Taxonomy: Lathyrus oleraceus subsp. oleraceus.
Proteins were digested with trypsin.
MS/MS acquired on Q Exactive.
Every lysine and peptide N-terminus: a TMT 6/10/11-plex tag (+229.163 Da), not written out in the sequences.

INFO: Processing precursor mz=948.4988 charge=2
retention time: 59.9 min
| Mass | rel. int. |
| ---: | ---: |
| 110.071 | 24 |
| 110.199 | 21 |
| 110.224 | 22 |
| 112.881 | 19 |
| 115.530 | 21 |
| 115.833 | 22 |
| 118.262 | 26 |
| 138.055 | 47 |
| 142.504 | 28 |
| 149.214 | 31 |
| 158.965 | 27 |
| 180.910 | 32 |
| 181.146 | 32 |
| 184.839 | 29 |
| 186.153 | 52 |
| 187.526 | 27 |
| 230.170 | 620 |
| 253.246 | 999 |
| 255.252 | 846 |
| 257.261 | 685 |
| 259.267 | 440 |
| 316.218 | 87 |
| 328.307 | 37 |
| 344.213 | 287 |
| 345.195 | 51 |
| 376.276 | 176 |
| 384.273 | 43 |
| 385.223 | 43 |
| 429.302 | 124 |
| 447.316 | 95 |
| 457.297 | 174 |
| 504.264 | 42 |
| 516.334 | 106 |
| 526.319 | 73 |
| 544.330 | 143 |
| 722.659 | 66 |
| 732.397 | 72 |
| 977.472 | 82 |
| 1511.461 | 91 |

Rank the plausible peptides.
NLSMGMNLNNMAK (0.99)

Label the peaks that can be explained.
{"whole tag": 230.17, "a(1)": 316.22, "b(1)": 344.21, "y(1)": 376.28, "a(2)": 429.30, "y(2)": 447.32, "b(2)": 457.30, "a(3)": 516.33, "b(3)-H2O": 526.32, "b(3)": 544.33, "b(5)": 732.40, "b(7)": 977.47}

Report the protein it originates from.
Proliferating cell nuclear antigen (PCNA, O82134, Pisum sativum), residues 65 to 77.

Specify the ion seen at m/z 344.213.
Ion: b(1). m/z: 344.213. Corresponds to the first residue (N), charge 1+.

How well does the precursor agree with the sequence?
Theory gives m/z 948.4989; the error is then -0.1 ppm.